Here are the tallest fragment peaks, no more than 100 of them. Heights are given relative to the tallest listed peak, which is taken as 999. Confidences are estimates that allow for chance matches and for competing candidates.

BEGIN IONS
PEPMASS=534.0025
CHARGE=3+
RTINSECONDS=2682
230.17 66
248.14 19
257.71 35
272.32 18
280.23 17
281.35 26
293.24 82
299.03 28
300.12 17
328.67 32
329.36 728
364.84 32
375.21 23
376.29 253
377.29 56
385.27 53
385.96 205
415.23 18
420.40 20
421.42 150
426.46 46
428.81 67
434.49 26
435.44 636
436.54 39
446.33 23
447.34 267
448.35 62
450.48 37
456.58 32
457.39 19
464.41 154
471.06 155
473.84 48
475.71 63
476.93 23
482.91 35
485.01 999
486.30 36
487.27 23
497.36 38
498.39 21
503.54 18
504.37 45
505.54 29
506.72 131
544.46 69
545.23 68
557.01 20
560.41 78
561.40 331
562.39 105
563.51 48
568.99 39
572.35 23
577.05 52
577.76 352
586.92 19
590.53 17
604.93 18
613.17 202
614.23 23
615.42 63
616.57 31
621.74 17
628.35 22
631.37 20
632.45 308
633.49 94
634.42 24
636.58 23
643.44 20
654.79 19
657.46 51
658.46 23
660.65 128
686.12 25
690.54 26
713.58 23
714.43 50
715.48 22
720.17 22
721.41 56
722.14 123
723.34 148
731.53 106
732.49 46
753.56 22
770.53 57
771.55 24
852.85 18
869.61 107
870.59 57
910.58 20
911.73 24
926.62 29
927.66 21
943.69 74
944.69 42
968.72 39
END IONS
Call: (tmt)-RGVDIVVANAK(tmt) (firm, 99%)
Modified residues: a TMT 6/10/11-plex tag on the N-terminus and a TMT 6/10/11-plex tag on K11
Molecular formula: C65[13C]8H128N18[15N]2O19
Calculated monoisotopic mass: 1598.9874 Da
Share of listed intensity explained: 63%
Precursor neutral mass: 1598.986 Da
Residues the ladder does not order: R1-D4
Assigned peaks: 329.36 (b4++) | 376.29 (y1) | 377.29 (y1 iso1) | 385.96 (b5++) | 435.44 (b6++) | 447.34 (y2) | 448.35 (y2 iso1) | 485.01 (b7++) | 561.40 (y3) | 562.39 (y3 iso1) | 577.76 (b9++) | 613.17 (b10++) | 615.42 (y4-NH3) | 616.57 (y4-NH3 iso1) | 632.45 (y4) | 633.49 (y4 iso1) | 657.46 (b4) | 658.46 (b4 iso1) | 731.53 (y5) | 732.49 (y5 iso1) | 770.53 (b5) | 771.55 (b5 iso1) | 869.61 (b6) | 870.59 (b6 iso1) | 943.69 (y7) | 944.69 (y7 iso1) | 968.72 (b7)

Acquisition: Organism of origin: Pelagomonas calceolata. The study examines how the marine pelagophyte Pelagomonas calceolata acclimates to combined iron and light limitation. Cultures grown at high or low light and iron replete, deplete, or iron-resupplied were sampled at day and night for TMT-labelled proteomics, pooled into five TMT 10-plex sets with internal reference channels and fractionated by high-pH chromatography. Conditions of this sample: strain: CCMP1756; material: cells; medium: Aquil synthetic seawater; mixed conditions: iron replete, deplete and resupply at high and low light, day and night, plus pooled reference; fraction: 4. The protease here was trypsin. The instrument in this experiment was LTQ Orbitrap Velos; ions were fragmented by CID. Fragment masses are of low resolution, good to about 0.5 m/z.